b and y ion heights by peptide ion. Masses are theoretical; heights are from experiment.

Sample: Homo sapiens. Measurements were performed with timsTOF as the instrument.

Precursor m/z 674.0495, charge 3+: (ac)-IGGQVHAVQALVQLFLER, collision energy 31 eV
403.232  67 <y6²⁺>
452.766  66 <y7²⁺>
497.272  100 <b5>
502.270  66 <b10²⁺>
509.308  69 <y8²⁺>
544.827  60 <y9²⁺>
558.812  68 <b11²⁺>
705.368  43 <b7>
802.451  72 <b15²⁺>
858.993  63 <b16²⁺>
904.513  17 <y16²⁺>
904.525  33 <y7>
1003.532  77 <b10>
1017.609  40 <y8>

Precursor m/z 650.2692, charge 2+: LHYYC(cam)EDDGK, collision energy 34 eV
251.150  38 <b2>
319.161  15 <y3>
414.214  100 <b3>
434.188  19 <y4>
563.231  44 <y5>
577.277  33 <b4>
723.261  25 <y6>
886.325  25 <y7>
981.377  17 <b7>
1049.388  12 <y8>
1096.404  17 <b8>
1153.426  4 <b9>

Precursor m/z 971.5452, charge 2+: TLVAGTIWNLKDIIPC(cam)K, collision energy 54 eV
215.139  37 <b2>
307.143  59 <y2>
314.207  34 <b3>
385.245  41 <b4>
404.196  82 <y3>
442.266  100 <b5>
517.280  28 <y4>
543.314  18 <b6>
630.364  46 <y5>
656.398  22 <b7>
745.391  28 <y6>
873.486  17 <y7>
956.520  13 <b9>
1069.604  65 <b10>
1100.613  18 <y9>

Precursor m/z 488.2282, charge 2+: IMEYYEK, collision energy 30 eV
276.155  69 <y2>
439.219  82 <y3>
602.282  100 <y4>
731.325  79 <y5>
829.344  42 <b6>
862.365  83 <y6>

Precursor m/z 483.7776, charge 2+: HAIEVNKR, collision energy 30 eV
417.257  57 <y3>
516.325  100 <y4>
550.298  25 <b5>
645.368  62 <y5>
758.452  35 <y6>
829.489  56 <y7>

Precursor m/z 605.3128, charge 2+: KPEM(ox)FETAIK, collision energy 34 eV
331.234  78 <y3>
355.198  89 <b3>
432.282  100 <y4>
561.324  74 <y5>
708.393  48 <y6>
778.344  80 <b6>
855.428  42 <y7>
879.392  97 <b7>
950.429  42 <b8>
984.471  97 <y8>
1063.513  67 <b9>
1081.523  40 <y9>

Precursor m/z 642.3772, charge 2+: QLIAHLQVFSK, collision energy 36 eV
242.150  42 <b2>
355.234  66 <b3>
381.213  90 <y3>
563.330  97 <b5>
608.340  61 <y5>
676.414  100 <b6>
721.424  89 <y6>
804.473  57 <b7>
858.483  51 <y7>
903.541  91 <b8>
929.520  30 <y8>
1042.604  52 <y9>
1050.609  42 <b9>
1137.641  50 <b10>

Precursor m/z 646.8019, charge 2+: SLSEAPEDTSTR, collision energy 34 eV
288.155  13 <b3>
363.199  15 <y3>
417.198  17 <b4>
464.246  10 <y4>
488.235  24 <b5>
579.273  15 <y5>
585.288  18 <b6>
708.316  13 <y6>
805.369  100 <y7>
876.406  24 <y8>
1005.448  15 <y9>
1092.480  28 <y10>